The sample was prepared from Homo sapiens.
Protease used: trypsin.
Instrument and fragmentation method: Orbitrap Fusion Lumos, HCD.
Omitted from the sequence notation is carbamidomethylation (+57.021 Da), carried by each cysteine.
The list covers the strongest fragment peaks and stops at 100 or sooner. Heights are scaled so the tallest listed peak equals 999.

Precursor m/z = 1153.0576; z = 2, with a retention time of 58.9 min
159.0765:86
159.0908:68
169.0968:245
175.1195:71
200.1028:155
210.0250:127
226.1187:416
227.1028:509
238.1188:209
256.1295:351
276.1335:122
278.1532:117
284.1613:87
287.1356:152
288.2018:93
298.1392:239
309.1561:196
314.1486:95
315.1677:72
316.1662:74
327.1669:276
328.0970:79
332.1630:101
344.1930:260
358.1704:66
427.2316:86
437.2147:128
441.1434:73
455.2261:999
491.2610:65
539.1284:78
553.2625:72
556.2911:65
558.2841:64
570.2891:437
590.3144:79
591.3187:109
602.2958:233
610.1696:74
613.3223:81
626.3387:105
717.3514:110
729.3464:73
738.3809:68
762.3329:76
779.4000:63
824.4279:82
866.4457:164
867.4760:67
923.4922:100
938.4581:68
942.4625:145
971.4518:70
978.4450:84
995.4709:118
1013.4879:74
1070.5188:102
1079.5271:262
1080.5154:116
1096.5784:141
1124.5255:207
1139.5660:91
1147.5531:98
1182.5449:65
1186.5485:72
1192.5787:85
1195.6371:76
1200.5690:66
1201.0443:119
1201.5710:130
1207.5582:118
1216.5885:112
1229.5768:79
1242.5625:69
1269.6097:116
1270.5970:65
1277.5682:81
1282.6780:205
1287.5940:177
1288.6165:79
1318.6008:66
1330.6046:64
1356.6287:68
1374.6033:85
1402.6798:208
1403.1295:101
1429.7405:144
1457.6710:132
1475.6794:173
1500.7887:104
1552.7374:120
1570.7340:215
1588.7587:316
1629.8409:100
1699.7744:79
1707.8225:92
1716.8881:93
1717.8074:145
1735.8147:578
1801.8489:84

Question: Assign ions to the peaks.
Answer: y2-H2O at 226.12 | y2-NH3 at 227.10 | internal PAS-H2O at 238.12 | internal PAS at 256.13 | internal SAQ at 287.14 | y3-NH3 at 298.14 | y3 at 315.17 | internal FPA at 316.17 | internal PASA at 327.17 | internal ASAQ at 358.17 | y5-H2O at 455.23 | y6-NH3 at 553.26 | y6 at 570.29 | b5 at 591.32 | y7 at 717.35 | b12-H2O²⁺ at 729.35 | b6 at 738.38 | b7 at 866.45 | b8-NH3 at 978.45 | b8 at 995.47 | y19-H2O²⁺ at 1070.52 | y19²⁺ at 1079.53 | b9 at 1124.53 | b10 at 1287.59 | b11-H2O at 1356.63 | b11 at 1374.60 | b12-H2O at 1457.67 | b12 at 1475.68 | b13-H2O at 1570.73 | b13 at 1588.76 | a14 at 1707.82 | b14-H2O at 1717.81 | b14 at 1735.81 | y16 at 1801.85

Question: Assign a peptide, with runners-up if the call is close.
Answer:
* FKDLSFQEEYSTLFPASAQP: 0.99

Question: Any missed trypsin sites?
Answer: 1 in total, after K2.

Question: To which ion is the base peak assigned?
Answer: At m/z 455.2261 the ion is y5-H2O, which denotes the last 5 residues (ASAQP), charge 1+ after loss of water.